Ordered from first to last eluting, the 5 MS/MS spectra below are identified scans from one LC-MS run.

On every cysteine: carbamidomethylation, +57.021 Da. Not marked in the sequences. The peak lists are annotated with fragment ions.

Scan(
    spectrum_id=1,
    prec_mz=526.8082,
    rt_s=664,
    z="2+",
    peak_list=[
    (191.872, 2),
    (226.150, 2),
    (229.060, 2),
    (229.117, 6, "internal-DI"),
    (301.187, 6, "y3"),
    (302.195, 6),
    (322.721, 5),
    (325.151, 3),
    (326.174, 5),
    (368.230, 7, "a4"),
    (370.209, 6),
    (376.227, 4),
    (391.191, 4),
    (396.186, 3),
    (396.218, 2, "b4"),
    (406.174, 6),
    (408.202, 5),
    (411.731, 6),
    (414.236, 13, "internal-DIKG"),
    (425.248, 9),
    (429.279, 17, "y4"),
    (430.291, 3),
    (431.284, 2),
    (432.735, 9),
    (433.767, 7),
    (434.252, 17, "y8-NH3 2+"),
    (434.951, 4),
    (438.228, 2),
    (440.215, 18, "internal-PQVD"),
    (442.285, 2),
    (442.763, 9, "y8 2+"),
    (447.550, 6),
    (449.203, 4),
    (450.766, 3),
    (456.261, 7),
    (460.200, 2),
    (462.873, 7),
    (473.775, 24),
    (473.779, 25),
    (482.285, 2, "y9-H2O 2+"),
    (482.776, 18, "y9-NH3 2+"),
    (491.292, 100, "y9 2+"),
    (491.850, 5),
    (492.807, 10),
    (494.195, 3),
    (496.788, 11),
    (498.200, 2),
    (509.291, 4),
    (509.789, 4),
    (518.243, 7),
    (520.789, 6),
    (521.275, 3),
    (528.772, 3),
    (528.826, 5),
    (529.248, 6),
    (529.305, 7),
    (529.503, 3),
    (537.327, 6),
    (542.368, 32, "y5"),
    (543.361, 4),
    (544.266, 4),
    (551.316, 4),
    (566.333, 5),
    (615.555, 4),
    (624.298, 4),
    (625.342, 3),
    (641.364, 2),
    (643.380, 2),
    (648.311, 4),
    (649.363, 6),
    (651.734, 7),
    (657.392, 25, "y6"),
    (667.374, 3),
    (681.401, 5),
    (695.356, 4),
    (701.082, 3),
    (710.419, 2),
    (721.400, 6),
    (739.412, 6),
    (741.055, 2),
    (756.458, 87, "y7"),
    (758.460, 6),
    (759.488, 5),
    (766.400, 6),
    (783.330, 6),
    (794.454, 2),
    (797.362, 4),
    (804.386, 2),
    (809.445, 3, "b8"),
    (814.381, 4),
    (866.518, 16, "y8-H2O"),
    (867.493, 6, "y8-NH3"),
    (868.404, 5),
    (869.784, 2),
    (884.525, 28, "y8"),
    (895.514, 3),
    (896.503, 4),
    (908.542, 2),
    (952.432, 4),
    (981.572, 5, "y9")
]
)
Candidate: APQVDIKGPK
Confidence: high
Monoisotopic mass: 1051.6026 Da
Matched intensity: 51%
Protein match: PDZ domain-containing protein (JEQ12_008109, A0A835ZS56)
Taxon: Ovis aries
Residues whose order the peaks leave open: P9-K10

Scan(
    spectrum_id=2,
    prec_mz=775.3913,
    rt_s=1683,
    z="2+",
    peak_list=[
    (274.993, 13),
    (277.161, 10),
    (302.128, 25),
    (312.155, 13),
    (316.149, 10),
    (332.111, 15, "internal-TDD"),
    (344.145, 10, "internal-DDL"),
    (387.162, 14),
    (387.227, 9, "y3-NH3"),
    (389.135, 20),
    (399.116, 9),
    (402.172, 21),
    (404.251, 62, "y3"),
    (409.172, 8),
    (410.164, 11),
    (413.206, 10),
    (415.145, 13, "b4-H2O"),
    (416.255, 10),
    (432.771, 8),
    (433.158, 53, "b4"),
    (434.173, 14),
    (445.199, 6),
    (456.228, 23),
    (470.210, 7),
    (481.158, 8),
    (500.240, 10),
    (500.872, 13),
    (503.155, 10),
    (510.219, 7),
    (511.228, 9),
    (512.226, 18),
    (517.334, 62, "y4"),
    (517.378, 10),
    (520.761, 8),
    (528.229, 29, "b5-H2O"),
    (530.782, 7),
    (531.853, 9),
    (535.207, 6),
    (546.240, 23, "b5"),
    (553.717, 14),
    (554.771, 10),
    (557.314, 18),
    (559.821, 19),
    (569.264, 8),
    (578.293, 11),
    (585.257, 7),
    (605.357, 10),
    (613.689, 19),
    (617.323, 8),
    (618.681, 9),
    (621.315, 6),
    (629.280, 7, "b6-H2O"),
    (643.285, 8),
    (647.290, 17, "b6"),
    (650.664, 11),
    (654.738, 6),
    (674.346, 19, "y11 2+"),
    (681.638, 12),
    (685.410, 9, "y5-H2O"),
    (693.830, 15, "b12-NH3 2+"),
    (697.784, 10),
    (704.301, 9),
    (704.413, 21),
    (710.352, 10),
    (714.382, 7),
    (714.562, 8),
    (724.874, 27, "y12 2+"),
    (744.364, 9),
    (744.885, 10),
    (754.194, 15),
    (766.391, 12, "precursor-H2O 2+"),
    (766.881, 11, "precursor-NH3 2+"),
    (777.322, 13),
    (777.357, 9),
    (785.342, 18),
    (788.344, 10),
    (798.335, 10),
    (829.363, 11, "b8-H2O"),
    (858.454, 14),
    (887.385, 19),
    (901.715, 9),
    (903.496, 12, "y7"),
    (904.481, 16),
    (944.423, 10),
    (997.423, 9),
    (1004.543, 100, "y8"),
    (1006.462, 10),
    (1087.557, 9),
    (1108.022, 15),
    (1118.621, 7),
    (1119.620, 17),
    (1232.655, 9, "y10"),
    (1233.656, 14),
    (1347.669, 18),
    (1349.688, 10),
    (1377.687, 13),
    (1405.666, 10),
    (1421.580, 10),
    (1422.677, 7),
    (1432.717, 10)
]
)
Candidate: TTDDLTEAWLKEK
Confidence: high
Monoisotopic mass: 1548.7672 Da
Matched intensity: 37%
Residues whose order the peaks leave open: E7-W9, K11-K13

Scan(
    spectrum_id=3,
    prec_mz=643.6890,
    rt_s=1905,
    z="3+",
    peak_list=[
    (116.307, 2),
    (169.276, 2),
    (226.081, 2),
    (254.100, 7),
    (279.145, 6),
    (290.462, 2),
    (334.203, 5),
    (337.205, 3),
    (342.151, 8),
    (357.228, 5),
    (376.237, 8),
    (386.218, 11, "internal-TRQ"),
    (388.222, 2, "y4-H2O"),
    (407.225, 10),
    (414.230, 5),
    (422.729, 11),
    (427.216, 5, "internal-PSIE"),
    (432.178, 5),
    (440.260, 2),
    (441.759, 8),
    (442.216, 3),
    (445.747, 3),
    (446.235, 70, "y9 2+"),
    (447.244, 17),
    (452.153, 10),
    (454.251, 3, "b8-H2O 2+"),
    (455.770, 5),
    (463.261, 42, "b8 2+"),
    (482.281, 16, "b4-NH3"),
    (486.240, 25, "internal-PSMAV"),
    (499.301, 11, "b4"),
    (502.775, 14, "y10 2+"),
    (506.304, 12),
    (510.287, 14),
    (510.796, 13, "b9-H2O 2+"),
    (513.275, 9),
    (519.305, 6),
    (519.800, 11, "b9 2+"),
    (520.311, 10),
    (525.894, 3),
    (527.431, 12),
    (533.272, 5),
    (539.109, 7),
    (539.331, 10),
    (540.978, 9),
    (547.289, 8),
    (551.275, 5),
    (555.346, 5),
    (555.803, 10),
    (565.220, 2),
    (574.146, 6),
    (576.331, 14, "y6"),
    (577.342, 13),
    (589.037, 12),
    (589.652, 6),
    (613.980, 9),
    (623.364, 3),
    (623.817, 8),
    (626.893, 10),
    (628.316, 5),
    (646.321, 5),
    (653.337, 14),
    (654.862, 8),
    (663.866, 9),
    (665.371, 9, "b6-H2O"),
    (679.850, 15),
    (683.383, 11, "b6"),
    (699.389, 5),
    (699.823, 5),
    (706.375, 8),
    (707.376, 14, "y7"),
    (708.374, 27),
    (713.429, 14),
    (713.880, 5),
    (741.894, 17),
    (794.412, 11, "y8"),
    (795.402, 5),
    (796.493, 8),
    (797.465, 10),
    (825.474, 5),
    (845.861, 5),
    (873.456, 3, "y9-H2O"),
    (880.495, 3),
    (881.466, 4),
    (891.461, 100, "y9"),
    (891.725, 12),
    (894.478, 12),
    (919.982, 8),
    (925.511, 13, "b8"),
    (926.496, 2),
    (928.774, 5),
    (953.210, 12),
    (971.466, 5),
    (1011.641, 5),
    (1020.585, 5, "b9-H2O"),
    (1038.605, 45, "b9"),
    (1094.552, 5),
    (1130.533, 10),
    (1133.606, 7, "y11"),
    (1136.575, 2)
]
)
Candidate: LTRQPSIELPSMAVASTK
Confidence: fairly high
Monoisotopic mass: 1928.0401 Da
Matched intensity: 44%
Residues whose order the peaks leave open: L1-Q4, P5-S6, A13-K18

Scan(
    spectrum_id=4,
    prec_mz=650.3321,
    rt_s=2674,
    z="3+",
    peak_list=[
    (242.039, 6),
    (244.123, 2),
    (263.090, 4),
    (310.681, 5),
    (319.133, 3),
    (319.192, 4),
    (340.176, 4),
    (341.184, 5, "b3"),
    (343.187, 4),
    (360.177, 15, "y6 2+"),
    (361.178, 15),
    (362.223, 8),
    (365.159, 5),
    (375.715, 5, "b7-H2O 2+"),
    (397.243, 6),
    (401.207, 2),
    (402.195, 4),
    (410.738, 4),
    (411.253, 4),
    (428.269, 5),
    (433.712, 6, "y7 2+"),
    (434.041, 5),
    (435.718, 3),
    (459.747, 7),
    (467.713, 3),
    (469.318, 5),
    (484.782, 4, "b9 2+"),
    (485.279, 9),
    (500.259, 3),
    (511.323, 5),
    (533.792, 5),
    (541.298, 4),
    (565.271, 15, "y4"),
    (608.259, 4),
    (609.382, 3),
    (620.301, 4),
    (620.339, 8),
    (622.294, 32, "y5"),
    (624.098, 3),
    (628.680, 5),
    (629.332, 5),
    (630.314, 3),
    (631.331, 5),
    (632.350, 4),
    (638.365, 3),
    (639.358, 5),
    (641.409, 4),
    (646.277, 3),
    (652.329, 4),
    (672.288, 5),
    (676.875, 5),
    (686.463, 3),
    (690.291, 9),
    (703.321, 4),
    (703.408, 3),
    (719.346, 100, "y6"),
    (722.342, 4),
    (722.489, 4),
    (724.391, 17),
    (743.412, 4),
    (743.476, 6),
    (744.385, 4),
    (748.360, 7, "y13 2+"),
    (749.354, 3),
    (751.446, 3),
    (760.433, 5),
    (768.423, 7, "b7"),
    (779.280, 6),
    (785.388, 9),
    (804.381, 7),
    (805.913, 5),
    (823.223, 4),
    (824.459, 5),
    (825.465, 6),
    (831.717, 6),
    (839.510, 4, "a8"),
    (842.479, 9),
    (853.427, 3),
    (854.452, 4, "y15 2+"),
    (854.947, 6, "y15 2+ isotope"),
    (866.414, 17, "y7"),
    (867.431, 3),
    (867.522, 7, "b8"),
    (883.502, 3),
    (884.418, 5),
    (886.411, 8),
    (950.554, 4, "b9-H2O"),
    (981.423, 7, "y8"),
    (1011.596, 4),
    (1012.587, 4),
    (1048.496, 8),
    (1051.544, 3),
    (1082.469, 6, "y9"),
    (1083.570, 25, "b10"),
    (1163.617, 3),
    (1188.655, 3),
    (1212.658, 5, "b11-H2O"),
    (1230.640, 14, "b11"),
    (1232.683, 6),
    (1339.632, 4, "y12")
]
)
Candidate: (+42.01)-AQVLRGTVTDFPGFNER
Confidence: high
Monoisotopic mass: 1947.9803 Da
Matched intensity: 44%
Residues whose order the peaks leave open: A1-Q2, G6-T7, F14-R17

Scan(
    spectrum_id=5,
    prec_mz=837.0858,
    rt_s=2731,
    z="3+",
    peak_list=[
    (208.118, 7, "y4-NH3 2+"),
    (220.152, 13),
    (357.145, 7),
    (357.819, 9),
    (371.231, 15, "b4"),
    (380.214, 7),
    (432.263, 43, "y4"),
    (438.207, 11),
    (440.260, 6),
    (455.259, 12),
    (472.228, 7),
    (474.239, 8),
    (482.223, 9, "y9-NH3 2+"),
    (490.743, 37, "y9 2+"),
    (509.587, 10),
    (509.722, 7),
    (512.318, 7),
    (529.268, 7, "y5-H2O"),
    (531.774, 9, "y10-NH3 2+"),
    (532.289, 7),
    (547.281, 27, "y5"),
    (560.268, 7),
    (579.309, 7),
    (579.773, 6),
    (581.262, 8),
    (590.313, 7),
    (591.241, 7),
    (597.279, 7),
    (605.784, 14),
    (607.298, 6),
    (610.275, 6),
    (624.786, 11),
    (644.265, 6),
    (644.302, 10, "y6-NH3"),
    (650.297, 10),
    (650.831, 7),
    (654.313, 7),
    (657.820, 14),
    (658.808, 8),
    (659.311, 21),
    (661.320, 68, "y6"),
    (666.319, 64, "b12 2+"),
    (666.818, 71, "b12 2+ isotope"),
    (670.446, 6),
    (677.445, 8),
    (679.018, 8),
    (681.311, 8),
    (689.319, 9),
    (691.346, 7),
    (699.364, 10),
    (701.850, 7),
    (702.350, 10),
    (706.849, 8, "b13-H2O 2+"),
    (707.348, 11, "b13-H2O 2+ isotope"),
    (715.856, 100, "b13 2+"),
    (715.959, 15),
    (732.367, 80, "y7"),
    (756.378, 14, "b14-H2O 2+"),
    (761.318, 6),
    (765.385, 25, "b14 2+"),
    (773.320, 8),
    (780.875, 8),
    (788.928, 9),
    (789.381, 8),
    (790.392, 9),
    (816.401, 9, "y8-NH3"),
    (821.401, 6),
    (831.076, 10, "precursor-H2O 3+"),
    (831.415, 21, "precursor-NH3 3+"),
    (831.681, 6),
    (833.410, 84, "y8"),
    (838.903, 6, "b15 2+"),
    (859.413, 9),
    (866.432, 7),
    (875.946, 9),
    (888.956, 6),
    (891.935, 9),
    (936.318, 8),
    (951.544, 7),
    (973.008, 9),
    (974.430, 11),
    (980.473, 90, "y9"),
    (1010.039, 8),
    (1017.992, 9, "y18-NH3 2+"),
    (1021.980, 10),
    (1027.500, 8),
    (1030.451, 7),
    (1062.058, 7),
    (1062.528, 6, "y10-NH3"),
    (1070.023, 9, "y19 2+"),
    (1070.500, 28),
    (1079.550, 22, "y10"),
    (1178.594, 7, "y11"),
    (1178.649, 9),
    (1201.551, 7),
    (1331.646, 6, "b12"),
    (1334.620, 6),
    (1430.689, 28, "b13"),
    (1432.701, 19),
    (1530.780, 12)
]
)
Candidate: SLGISPFHEYAEVVFTANDSGLR
Confidence: fairly high
Monoisotopic mass: 2508.2285 Da
Matched intensity: 60%
Protein match: Transthyretin (TTR, P12303)
Taxon: Ovis aries
Residues whose order the peaks leave open: S1-I4, S5-E12, S20-R23

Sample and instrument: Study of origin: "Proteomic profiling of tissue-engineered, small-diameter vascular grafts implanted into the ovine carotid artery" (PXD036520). Organism of origin: Ovis aries. Proteomic profiling of biodegradable small-diameter tissue-engineered vascular grafts explanted from the sheep carotid artery after long-term implantation, to find molecular signatures of graft remodelling or failure. Grafts are compared with intact contralateral carotid arteries from the same animals. The digesting enzyme was trypsin. Analysis was carried out on timsTOF Pro.